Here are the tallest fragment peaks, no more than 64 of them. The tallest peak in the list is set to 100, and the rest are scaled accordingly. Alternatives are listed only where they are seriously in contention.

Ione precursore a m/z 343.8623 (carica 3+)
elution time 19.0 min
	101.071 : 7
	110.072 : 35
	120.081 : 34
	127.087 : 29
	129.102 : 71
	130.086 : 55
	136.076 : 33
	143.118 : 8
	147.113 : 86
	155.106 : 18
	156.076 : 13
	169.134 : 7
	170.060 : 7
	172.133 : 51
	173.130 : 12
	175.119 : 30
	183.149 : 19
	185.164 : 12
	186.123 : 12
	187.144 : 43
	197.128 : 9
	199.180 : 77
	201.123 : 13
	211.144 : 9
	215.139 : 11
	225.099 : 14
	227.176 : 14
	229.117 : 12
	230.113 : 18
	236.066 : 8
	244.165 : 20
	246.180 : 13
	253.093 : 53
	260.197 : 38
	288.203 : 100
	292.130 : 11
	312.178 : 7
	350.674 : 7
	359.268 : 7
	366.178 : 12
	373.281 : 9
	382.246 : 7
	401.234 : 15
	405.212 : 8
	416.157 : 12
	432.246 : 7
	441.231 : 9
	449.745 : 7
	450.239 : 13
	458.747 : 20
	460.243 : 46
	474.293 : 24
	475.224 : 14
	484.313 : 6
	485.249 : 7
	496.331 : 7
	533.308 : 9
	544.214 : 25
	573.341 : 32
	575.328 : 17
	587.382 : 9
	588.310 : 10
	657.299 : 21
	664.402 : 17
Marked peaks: y1 +K at 147.113, y2 +L at 260.197, y3 +I at 373.281, y3²⁺ at 187.144, y5 +YQ at 664.402, y6²⁺ +H at 401.234, y7²⁺ +D at 458.747, b2 +LD at 229.117, b3 +H at 366.178, b5 +YQ at 657.299, y1-H2O at 129.102, y1-NH3 at 130.086, y4-NH3 at 484.313, y7-H2O²⁺ at 449.745, y7-NH3²⁺ at 450.239, a2 at 201.123, internal YQI at 405.212, internal DHY at 416.157, internal DHYQ at 544.214, Imm-Q at 101.071, Imm-H at 110.072, Imm-Y at 136.076
Potential peptides: {"LDHYQILK": 0.99}
Modified residues: none
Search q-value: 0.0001

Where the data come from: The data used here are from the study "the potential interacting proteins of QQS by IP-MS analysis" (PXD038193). Sampled organism(s): Arabidopsis thaliana. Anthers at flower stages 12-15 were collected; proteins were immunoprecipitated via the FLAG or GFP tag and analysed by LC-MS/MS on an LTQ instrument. Experimental condition: material: anthers; time: flower stage 12-15; genotype: QQS overexpression (35S:QQS-GFP); extract: anti-GFP immunoprecipitation. Peptides were generated by digestion with trypsin. Spectra from LTQ, fragmentation method HCD.